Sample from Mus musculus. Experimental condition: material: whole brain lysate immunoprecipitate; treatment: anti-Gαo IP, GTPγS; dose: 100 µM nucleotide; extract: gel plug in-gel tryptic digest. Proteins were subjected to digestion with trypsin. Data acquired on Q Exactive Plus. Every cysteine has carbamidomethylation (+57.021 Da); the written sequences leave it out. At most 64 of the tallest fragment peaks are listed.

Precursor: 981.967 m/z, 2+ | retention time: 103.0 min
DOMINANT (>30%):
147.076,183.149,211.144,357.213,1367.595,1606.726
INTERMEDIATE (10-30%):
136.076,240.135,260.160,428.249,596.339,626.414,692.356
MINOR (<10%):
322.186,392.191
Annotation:
  357.213 y3
  147.076 y1
  183.149 int PL-28
  1367.595 b11
  211.144 int PL
  1606.726 b14
  260.160 y2
  428.249 y4
  240.135 int APA
  596.339 y6
  136.076 Y immonium
  692.356 b5
What it could be:
1. [+42.0106]-WLNVHYHCSGAPAAPLQ | 40%
Precursor neutral mass: 1961.919 Da